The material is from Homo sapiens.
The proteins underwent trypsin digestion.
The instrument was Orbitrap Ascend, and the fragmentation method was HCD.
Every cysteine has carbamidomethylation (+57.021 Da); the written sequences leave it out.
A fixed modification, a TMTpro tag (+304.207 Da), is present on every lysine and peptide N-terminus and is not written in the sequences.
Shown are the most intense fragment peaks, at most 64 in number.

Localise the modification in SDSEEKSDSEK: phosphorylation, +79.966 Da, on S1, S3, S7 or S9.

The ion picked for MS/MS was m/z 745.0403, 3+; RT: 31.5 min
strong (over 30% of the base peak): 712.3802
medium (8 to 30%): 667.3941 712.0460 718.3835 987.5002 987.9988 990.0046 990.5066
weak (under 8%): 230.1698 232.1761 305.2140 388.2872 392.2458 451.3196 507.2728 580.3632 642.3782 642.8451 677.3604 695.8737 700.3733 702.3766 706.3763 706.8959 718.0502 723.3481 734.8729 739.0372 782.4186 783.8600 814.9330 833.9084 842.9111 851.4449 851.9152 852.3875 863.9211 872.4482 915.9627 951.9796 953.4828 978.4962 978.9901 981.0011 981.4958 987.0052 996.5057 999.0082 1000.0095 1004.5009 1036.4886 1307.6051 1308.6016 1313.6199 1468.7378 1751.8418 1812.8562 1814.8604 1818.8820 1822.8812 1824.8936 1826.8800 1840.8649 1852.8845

ion(s): y3+ at 667.3941, y4+ at 782.4186 and b8++ at 783.8600 | fits: S7 | does not fit: S9. Ion evidence (b6++ at 642.8451, b4+ at 723.3481 and b5+ at 852.3875) fits S7, not S3. Supporting ion data: b2+ at 507.2728, b4+ at 723.3481 and b5+ at 852.3875. Fit: S7, not S1. The modification is located at S7, i.e. SDSEEKS(ph)DSEK.

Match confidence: firm
Fragment assignments: 451.3196 (y1+ +K), 580.3632 (y2+ +E), 667.3941 (y3+ +S), 782.4186 (y4+ +D), 863.9211 (y9++), 392.2458 (b1+ +S), 507.2728 (b2+ +D), 723.3481 (b4+ +SE), 852.3875 (b5+ +E), 642.8451 (b6++ +K), 783.8600 (b8++ +S(ph)D), 851.4449 (y5-H3PO4+), 642.3782 (y6-H3PO4++), 706.8959 (y7-H3PO4++), 814.9330 (y9-H3PO4++), 872.4482 (y10-H3PO4++), 677.3604 (b7-H3PO4++), 1468.7378 (b8-H3PO4+), 734.8729 (b8-H3PO4++), 842.9111 (b10-H3PO4++), 712.3802 (prec-H3PO4+++), 739.0372 (prec-H2O+++), 305.2140 (whole tag)